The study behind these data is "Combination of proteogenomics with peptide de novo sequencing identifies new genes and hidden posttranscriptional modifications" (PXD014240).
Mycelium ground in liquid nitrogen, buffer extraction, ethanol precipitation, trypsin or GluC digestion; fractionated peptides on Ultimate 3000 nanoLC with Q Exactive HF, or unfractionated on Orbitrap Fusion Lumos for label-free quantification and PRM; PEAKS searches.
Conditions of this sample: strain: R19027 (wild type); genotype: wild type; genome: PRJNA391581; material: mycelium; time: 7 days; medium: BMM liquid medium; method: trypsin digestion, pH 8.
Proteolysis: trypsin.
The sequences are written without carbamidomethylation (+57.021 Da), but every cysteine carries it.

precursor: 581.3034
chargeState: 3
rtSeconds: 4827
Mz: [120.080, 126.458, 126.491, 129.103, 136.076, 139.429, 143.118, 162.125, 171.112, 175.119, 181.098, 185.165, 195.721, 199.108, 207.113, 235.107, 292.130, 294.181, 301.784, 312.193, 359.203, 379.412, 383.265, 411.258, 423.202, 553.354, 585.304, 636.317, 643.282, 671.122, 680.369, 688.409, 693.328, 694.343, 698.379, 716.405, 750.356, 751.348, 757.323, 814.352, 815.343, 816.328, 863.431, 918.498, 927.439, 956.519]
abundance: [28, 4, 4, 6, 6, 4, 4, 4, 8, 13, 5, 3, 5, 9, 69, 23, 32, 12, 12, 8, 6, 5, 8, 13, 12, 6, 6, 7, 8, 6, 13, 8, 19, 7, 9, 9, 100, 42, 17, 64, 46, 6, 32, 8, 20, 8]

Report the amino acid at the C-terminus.
R = arginine.

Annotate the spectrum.
175.119 = y1 +R; 423.202 = y3 +TM(+15.99); 643.282 = y5 +GY; 757.323 = y7 +GG; 814.352 = y8 +G; 927.439 = y9 +L; 235.107 = b2 +SF; 292.130 = b3 +G; 716.405 = b7; 359.203 = y3-CH4SO; 693.328 = y7-CH4SO; 750.356 = y8-CH4SO; 863.431 = y9-CH4SO; 585.304 = b6-H2O; 698.379 = b7-H2O; 207.113 = a2; 143.118 = GL-CO internal; 171.112 = GL internal; 181.098 = PT-H2O internal; 199.108 = PT internal; 294.181 = LPT-H2O internal; 312.193 = LPT internal; 383.265 = LVLG internal; 411.258 = PTLV internal; 120.080 = Imm-F; 136.076 = Imm-Y

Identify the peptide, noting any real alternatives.
  SFGLPTLVLGGGGYTM(+15.99)R, probability 99%

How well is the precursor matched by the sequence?
m/z calculated: 581.3029. Resulting error: +0.8 ppm.

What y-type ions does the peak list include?
y1, y3, y5, y7, y8 and y9.

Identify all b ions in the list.
b2, b3 and b7.